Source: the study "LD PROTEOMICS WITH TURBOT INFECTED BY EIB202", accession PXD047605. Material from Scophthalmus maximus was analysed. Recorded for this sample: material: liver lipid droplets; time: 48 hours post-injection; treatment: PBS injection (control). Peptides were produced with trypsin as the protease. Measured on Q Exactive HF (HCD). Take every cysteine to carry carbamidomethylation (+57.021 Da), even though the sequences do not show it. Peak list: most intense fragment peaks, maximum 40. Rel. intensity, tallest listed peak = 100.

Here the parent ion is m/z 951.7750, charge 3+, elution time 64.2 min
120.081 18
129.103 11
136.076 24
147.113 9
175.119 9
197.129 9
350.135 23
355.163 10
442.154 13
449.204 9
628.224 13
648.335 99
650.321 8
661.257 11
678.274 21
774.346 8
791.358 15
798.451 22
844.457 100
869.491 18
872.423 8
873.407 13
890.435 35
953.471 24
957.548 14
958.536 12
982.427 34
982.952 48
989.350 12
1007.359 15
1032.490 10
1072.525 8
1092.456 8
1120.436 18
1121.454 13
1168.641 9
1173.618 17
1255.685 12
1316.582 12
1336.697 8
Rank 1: SSEM(ox)NILVPNDDGEYSELPVPEQFK (90%)
Mods: oxidation on M4 | Formula: C124H189N29O46S | Monoisotopic mass: 2852.3062 Da | Precursor mass error: -1.1 ppm | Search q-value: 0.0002 | Neutral mass: 2852.303 Da
Fragment matches: 120.081 [imm. F]; 129.103 [y1-H2O]; 136.076 [imm. Y]; 147.113 [y1]; 197.129 [VP internal]; 350.135 [GEY internal]; 355.163 [PEQ internal]; 442.154 [PNDD internal]; 628.224 [PNDDGE internal]; 648.335 [y5]; 661.257 [b6-NH3]; 678.274 [b6]; 774.346 [b7-NH3]; 791.358 [b7]; 844.457 [y7]; 872.423 [b8-H2O]; 873.407 [b8-NH3]; 890.435 [b8]; 957.548 [y8]; 1173.618 [y10]; 1336.697 [y11]